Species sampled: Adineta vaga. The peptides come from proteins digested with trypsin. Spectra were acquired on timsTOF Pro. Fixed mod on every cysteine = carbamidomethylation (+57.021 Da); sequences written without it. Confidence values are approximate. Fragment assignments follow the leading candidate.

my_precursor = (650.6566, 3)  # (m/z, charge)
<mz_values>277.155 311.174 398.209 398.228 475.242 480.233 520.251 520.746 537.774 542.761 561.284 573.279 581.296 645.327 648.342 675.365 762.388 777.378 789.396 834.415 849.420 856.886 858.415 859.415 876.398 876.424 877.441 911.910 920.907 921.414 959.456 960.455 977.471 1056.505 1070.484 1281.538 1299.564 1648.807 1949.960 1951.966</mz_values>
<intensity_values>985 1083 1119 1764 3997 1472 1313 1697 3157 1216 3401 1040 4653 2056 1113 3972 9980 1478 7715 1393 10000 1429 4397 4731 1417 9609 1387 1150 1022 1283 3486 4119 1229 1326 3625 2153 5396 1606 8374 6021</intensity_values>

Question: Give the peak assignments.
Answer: {"y3 +YHR": 475.24, "y5 +SL": 675.37, "y6 +S": 762.39, "y7 +S": 849.42, "y8 +Q": 977.47, "y9++ +P": 537.77, "y10++ +S": 581.30, "b4": 561.28, "b6 +LD": 789.40, "b7 +S": 876.42, "y8-H2O": 959.46, "y8-NH3": 960.46, "y8-H2O++": 480.23, "y9-H2O": 1056.51, "y14-NH3": 1648.81, "b7-H2O": 858.42, "b9-NH3++": 542.76, "precursor": 1949.96, "int LY": 277.16, "b7-H2O iso1": 859.42}

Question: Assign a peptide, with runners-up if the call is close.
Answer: HFLYLDSPQSSSLYHR [0.99]